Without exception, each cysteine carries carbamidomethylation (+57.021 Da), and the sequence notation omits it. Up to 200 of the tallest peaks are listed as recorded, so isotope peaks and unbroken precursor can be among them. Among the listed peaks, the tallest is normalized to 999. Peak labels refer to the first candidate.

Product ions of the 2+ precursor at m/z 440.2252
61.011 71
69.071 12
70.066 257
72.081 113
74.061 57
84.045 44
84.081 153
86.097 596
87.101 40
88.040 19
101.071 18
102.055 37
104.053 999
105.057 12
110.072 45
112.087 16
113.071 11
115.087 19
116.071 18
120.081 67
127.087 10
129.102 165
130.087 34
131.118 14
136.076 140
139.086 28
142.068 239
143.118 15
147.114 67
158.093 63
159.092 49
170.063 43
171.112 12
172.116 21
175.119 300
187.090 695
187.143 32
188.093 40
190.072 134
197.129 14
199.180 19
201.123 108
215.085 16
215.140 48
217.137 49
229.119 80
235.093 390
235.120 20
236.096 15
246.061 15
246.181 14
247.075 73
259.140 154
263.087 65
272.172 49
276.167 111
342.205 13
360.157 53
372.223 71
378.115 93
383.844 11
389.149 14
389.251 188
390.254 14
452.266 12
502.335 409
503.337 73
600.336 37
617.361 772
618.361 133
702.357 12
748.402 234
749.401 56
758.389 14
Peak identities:
m/z 175.12: y1 +R
m/z 276.17: y2 +T
m/z 389.25: y3 +I
m/z 502.34: y4 +I
m/z 617.36: y5 +D
m/z 748.40: y6 +M
m/z 263.09: b2 +MM
m/z 378.12: b3 +D
m/z 158.09: y1-NH3
m/z 259.14: y2-NH3
m/z 372.22: y3-NH3
m/z 600.34: y5-NH3
m/z 235.09: a2
m/z 187.14: internal-IT-CO
m/z 197.13: internal-IT-H2O
m/z 201.12: internal-DI-CO
m/z 215.14: internal-IT
m/z 229.12: internal-DI
m/z 247.08: internal-MD
m/z 342.21: internal-DII
m/z 360.16: internal-MDI
m/z 74.06: immonium T
m/z 86.10: immonium L/I
m/z 88.04: immonium D
m/z 104.05: immonium M
m/z 112.09: immonium R-NH3
m/z 87.10: immonium L/I isotope
m/z 105.06: immonium M isotope
m/z 236.10: a2 isotope
m/z 390.25: y3 isotope
m/z 503.34: y4 isotope
m/z 618.36: y5 isotope
m/z 749.40: y6 isotope
Peptide call: MMDIITR
Certainty: 0.99
Modified residues: none
Calculated mass: 878.4354 Da
Precursor error: +0.5 ppm
Matched intensity: 65%
Bond coverage: 6 of 6
Protein: Small ribosomal subunit protein eS1 (DPMN_115966, A0A9D4KNV9)
Organism: Dreissena polymorpha
Neutral mass: 878.436 Da

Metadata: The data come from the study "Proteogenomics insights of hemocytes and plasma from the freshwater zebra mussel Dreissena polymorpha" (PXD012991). Organism(s): Dreissena polymorpha. Proteogenomic study of zebra mussel hemolymph combining RNA-seq-derived protein databases with shotgun proteomics to discover immune proteins in hemocytes and plasma. Four hemolymph-derived protein samples were analysed. Proteolytic enzyme: trypsin. Measured on Q Exactive.